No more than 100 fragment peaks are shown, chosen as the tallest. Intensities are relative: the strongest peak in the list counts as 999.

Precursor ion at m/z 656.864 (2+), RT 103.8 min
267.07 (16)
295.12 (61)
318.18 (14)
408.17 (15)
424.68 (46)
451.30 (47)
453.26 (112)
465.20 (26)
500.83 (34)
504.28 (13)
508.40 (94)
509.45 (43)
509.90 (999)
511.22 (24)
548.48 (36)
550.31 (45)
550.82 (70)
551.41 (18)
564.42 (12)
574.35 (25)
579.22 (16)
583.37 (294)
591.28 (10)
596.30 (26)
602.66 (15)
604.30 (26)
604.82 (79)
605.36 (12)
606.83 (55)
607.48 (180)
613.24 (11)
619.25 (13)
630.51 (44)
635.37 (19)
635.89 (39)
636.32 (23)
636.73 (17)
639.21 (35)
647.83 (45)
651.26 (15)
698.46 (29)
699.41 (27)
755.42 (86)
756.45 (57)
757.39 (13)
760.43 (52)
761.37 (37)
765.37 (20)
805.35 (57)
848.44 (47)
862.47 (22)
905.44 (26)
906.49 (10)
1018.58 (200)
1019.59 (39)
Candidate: [+42.0106]-MSTVSGTRK[+304.2071]
Match confidence: 90%
Also possible: none
Modified residues: acetylation on the N-terminus and a TMTpro tag on K9; Elemental formula: C48[13C]7H98N14[15N]2O18S; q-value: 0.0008; From protein: Transport permease protein (KY5_5101, A0A291QEI6); Position in protein: 1-9; Species: Streptomyces formicae; Neutral mass: 1311.713 Da
Fragment annotation:
y(1)	451.30
y(2)	607.48
y(4)	765.37
b(8)	862.47
precursor-H2O(2+)	647.83

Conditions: Derived from Streptomyces formicae. Sample details: material: whole-cell biomass; medium: SFM agar; time: 5 days growth. The protein sample was treated with trypsin for digestion. Fragment spectra were generated by CID and measured on Orbitrap Eclipse. Fragment tolerance: 0.5 m/z.